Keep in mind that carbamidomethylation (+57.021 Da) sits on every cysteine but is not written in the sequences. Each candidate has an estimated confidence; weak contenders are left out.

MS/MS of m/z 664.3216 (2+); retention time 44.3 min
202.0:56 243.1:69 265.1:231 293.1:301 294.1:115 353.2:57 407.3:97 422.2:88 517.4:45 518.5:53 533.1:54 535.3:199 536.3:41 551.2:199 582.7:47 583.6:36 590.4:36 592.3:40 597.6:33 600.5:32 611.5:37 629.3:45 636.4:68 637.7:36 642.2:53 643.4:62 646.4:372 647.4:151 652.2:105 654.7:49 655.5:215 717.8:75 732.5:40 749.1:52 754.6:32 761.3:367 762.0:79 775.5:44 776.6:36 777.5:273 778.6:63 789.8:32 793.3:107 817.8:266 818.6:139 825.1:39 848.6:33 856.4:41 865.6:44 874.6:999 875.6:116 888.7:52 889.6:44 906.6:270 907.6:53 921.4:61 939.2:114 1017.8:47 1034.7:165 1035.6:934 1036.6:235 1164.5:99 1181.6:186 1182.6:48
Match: YEEEIEQLFK [0.99]
Formula: C61H90N12O21
Precursor error: -4.3 ppm
Matched intensity: 51%
Cleavages seen: 7 of 9
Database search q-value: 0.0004
Observed mass: 1326.629 Da
Cleavage: one end was not made by the enzyme
Residues the ladder does not order: I5-E6, L8-F9
Interpreted peaks: y8 1035.6, y5-18 or b5-18 646.4, b2 293.1, y6 777.5, y7 906.6, y8+i 1036.6, a2 265.1, parent-18^2 655.5, y4 535.3, b4 551.2, b9 1181.6, b6 793.3, y9 1164.5, y3 407.3, b3 422.2, y6+i 778.6, b7 921.4, b4-18 533.1, y7+i 907.6, b9+i 1182.6, y4-18 517.4, y4+i 536.3

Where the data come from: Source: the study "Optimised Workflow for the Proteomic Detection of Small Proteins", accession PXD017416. The sample derives from Bacillus subtilis subsp. subtilis str. 168. Conditions of this sample: strain: 168 trp+; material: cells (intracellular proteins); extract: Lys-C digest; method: LTQ Orbitrap Elite, CID. MS2 fragmentation method: CID. The fragment scans are low resolution (about ±0.5 m/z).